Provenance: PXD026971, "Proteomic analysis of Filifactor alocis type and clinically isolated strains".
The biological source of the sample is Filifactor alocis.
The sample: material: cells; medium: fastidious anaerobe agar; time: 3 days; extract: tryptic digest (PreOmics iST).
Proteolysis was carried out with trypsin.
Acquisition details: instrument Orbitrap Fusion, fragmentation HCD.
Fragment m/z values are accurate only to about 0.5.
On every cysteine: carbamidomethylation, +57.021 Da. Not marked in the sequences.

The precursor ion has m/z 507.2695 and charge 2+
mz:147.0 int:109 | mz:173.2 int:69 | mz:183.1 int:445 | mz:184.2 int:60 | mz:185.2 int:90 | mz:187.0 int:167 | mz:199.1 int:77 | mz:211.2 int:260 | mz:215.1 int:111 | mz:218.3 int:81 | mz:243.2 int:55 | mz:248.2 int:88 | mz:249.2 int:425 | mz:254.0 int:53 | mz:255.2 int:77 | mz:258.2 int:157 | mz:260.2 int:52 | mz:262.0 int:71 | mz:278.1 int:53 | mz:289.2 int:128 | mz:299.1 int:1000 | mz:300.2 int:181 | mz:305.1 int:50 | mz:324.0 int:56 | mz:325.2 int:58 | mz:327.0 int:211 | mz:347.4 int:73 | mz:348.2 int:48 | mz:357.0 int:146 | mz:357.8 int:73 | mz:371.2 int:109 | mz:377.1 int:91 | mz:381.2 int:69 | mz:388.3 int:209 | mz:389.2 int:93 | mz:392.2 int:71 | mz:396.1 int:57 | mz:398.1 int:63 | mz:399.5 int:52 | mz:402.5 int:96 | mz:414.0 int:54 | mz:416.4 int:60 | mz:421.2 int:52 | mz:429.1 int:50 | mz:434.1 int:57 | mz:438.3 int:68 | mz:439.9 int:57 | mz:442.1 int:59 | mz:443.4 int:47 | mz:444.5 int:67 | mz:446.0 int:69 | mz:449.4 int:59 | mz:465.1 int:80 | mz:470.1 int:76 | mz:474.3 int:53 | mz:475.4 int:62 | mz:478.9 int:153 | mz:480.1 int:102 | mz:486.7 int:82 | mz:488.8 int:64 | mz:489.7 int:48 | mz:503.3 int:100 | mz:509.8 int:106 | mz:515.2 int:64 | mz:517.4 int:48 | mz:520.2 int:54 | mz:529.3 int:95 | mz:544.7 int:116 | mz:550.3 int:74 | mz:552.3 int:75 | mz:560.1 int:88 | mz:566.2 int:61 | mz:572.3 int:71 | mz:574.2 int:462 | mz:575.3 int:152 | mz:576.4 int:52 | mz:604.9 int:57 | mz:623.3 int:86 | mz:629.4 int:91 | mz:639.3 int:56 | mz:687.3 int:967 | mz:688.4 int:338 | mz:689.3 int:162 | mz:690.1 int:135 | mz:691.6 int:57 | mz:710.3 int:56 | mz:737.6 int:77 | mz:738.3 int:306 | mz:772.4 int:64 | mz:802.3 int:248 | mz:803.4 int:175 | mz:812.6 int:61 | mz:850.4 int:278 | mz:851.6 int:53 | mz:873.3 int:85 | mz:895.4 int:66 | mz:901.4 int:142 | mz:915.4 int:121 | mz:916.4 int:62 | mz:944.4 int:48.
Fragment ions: 147.0 = y1, 218.3 = y2, 289.2 = y3, 388.3 = y4, 503.3 = y5, 574.2 = y6, 687.3 = y7, 850.4 = y8, 327.0 = b2, 371.2 = y4-NH3, 299.1 = a2, 575.3 = y6 iso1, 688.4 = y7 iso1, 851.6 = y8 iso1
Suggested sequence: YYLADVAAK (99%)
Modified residues: none | Calculated monoisotopic mass: 1012.5229 Da | Precursor error: +1.5 ppm | Explained intensity: 34% | Bond coverage: 8 of 8 | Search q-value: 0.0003 | Protein match: Amino acid carrier protein (agcS, D6GT03) | Location: 469-477 | Order taken from the database: none